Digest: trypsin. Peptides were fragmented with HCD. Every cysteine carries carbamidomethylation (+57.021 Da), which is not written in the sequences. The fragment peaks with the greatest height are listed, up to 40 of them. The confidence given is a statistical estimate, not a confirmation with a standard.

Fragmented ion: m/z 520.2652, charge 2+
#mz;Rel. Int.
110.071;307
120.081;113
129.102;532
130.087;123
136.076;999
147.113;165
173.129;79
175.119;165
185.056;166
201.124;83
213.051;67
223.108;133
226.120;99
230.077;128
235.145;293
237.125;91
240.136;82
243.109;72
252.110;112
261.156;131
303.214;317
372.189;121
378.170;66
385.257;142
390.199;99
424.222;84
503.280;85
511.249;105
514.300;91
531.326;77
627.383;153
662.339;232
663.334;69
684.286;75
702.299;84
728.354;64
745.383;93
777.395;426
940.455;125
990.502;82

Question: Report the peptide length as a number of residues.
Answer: The peptide has 8 residues.

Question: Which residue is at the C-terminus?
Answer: It is arginine (R).

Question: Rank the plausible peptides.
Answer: {"VYDMIDKR": "99%"}

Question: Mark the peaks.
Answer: 136.08 imm(Y) | 777.40 y6 | 303.21 y2 | 235.15 a2 | 175.12 y1 | 940.46 y7 | 514.30 y4-NH3 | 531.33 y4 | 378.17 b3
Looks chimeric with: EKADEELNQIENK (3+), giving 147.11 y1 | 261.16 y2 | 390.20 y3 | 503.28 y4 | 702.30 b6 | 745.38 y6